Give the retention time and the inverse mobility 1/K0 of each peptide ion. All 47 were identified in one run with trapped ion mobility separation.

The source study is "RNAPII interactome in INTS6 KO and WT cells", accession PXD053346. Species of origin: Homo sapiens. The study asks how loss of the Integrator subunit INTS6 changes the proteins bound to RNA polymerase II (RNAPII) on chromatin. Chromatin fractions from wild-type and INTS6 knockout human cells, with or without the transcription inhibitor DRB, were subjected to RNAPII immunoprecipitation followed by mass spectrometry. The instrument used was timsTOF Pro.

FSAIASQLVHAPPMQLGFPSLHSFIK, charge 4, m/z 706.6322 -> 1/K0 0.985, RT 41.2 min
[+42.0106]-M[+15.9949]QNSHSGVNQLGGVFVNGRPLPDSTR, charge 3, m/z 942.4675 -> 1/K0 1.132, RT 26.8 min
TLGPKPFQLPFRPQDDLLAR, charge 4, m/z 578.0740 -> 1/K0 0.871, RT 32.9 min
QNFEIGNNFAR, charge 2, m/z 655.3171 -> 1/K0 0.926, RT 23.4 min
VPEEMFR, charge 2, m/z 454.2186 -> 1/K0 0.788, RT 18.4 min
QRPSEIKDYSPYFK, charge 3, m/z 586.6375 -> 1/K0 0.864, RT 18.4 min
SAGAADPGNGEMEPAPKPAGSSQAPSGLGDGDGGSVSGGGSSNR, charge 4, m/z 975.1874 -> 1/K0 1.042, RT 16.5 min
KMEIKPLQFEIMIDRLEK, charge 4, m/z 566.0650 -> 1/K0 0.855, RT 34.3 min
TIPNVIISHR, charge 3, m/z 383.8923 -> 1/K0 0.728, RT 19.5 min
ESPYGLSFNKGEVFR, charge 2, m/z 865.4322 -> 1/K0 1.068, RT 26.3 min
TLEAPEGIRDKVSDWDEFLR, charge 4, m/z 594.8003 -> 1/K0 0.863, RT 33.6 min
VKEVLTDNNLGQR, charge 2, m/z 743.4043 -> 1/K0 0.973, RT 14.2 min
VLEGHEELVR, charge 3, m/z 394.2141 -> 1/K0 0.731, RT 13.3 min
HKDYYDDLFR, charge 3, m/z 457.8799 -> 1/K0 0.773, RT 21.1 min
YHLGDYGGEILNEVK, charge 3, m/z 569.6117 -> 1/K0 0.797, RT 28.5 min
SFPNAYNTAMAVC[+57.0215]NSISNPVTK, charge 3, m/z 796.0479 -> 1/K0 0.968, RT 33.9 min
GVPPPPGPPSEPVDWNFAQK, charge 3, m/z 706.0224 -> 1/K0 0.876, RT 31.2 min
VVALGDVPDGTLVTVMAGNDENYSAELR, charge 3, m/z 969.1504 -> 1/K0 1.103, RT 41.1 min
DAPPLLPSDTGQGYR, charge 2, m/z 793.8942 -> 1/K0 1.007, RT 24.6 min
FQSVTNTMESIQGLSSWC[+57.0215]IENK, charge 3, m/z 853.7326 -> 1/K0 1.051, RT 38.1 min
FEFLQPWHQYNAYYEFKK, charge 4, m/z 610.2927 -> 1/K0 0.848, RT 32.6 min
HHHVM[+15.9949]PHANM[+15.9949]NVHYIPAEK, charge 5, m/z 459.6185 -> 1/K0 0.788, RT 8.2 min
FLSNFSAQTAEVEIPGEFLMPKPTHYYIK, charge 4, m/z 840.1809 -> 1/K0 1.030, RT 38.2 min
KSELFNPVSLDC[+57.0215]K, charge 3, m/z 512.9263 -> 1/K0 0.795, RT 24.4 min
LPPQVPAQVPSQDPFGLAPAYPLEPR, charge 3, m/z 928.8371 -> 1/K0 0.999, RT 39.9 min
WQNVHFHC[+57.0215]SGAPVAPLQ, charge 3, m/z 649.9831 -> 1/K0 0.831, RT 23.5 min
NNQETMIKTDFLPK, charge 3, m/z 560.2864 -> 1/K0 0.846, RT 24.9 min
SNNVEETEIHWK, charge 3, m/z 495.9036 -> 1/K0 0.804, RT 17.7 min
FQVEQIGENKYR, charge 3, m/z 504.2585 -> 1/K0 0.811, RT 18.0 min
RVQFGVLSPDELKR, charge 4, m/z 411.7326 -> 1/K0 0.749, RT 23.2 min
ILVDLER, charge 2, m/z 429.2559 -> 1/K0 0.807, RT 21.1 min
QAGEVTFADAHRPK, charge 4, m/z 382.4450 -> 1/K0 0.695, RT 11.6 min
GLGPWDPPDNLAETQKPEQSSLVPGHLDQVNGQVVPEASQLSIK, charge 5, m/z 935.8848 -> 1/K0 1.128, RT 34.4 min
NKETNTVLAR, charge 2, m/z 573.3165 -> 1/K0 0.863, RT 8.3 min
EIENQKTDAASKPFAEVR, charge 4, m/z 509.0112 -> 1/K0 0.855, RT 13.9 min
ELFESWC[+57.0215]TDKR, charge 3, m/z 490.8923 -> 1/K0 0.768, RT 22.7 min
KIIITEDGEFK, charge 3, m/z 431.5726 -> 1/K0 0.734, RT 18.9 min
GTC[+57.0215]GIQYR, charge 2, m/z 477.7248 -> 1/K0 0.793, RT 11.2 min
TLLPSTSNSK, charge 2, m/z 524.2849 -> 1/K0 0.832, RT 14.6 min
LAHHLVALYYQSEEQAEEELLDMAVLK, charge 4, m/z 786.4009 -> 1/K0 0.944, RT 42.0 min
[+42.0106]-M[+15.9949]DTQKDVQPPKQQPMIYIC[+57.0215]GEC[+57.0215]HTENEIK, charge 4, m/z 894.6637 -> 1/K0 1.041, RT 22.3 min
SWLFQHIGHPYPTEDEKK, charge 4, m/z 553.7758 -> 1/K0 0.817, RT 23.4 min
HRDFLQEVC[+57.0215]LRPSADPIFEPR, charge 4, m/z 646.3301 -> 1/K0 0.945, RT 29.6 min
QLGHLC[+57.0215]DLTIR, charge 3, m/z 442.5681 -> 1/K0 0.786, RT 22.5 min
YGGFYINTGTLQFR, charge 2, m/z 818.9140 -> 1/K0 1.046, RT 34.8 min
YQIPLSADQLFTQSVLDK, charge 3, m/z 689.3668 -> 1/K0 0.931, RT 41.5 min
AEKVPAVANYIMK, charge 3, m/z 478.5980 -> 1/K0 0.806, RT 24.1 min